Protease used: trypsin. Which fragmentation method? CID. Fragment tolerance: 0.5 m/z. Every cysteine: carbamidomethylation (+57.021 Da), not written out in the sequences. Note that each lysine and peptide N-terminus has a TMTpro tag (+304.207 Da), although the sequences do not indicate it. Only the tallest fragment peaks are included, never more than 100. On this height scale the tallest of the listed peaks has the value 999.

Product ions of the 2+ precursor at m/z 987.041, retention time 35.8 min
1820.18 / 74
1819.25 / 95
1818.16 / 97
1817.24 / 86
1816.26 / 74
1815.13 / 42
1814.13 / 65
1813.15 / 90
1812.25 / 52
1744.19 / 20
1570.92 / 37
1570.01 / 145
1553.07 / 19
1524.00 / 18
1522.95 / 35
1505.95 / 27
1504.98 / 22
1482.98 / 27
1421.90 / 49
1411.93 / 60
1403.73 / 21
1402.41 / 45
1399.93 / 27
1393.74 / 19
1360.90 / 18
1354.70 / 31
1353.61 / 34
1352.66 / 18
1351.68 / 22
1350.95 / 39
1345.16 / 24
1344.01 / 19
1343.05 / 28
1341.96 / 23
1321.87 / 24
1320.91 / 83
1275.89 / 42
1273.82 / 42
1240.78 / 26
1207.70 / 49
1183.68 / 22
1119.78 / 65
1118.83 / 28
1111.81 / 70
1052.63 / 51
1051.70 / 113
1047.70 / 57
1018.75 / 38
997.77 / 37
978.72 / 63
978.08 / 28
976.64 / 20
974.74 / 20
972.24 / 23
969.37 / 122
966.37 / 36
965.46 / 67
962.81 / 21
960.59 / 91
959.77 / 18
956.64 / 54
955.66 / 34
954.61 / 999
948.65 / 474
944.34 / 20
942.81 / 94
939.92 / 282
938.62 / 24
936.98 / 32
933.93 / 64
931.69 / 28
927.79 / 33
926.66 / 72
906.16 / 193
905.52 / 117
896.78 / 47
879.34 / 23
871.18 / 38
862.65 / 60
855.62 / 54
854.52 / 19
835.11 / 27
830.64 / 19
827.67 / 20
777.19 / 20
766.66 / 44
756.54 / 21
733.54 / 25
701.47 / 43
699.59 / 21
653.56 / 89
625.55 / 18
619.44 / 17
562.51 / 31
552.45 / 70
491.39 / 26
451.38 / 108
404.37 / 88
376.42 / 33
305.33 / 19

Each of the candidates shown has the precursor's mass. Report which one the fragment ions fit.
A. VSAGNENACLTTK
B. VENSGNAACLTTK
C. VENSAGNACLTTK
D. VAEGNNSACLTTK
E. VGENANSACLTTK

Answer A: VSAGNENACLTTK. Number of matched b and y ions: 24 for A, 15 for B, 16 for C, 14 for D and 15 for E.

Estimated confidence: firm
Fragment assignments: 948.65 is a7; 1570.01 is y12; 451.38 is y1; 653.56 is y3; 404.37 is b1; 1320.91 is b10; 926.66 is y5; 552.45 is y2; 1111.81 is y7; 1411.93 is y10; 862.65 is b6; 1047.70 is b8; 1207.70 is b9; 1421.90 is b11; 766.66 is y4; 997.77 is y6; 1570.92 is y12 iso1; 1522.95 is b12; 927.79 is y5 iso1; 376.42 is a1; 562.51 is b3; 1482.98 is y11; 491.39 is b2; 1240.78 is y8; 733.54 is b5; 1321.87 is b10 iso1; 1504.98 is b12-H2O; 1403.73 is b11-H2O; 976.64 is b7; 1524.00 is b12 iso1; 619.44 is b4